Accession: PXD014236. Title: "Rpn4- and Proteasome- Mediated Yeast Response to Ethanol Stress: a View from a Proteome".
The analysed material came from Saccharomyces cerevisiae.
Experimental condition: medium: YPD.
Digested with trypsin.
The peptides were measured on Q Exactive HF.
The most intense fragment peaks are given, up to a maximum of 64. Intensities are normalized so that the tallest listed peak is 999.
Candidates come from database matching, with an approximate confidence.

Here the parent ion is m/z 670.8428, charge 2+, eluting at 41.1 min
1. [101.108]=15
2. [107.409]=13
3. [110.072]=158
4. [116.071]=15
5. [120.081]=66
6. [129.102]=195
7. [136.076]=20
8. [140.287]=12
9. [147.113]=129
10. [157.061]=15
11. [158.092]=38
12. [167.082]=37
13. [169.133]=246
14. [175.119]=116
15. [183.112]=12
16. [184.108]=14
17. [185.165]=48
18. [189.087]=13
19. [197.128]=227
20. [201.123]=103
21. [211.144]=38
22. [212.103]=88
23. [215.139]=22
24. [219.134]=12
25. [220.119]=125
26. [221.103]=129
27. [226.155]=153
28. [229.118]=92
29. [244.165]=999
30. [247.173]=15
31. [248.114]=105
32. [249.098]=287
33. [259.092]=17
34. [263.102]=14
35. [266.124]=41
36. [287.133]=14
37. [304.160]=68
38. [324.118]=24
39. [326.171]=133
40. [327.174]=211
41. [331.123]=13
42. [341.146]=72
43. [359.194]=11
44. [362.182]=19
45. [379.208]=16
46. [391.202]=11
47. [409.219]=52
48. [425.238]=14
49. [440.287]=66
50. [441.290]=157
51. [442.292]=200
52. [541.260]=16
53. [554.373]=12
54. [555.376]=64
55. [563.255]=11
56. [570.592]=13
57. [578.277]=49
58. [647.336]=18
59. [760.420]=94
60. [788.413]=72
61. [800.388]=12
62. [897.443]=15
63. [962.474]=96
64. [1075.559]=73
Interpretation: QHLSDITLEER
ID confidence: 0.99
Modified residues: none; Molecular formula: C56H93N17O21; Calculated monoisotopic mass: 1339.6732 Da; Cleavages seen: 6 of 10; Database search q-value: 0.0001; Protein's organism: Saccharomyces cerevisiae; Precursor neutral mass: 1339.671 Da; Order not shown by the fragments: Q1-H2, S4-D5, T7-E9
Explained peaks:
249.098	b2-NH3+
110.072	H immonium
175.119	y1+
248.114	b2-H2O+
962.474	y8+
760.420	y6+
1075.559	y9+
304.160	y2+
266.124	b2+
158.092	y1-NH3+
362.182	b3-NH3+
647.336	y5+
379.208	b3+
287.133	y2-NH3+
563.255	b5-H2O+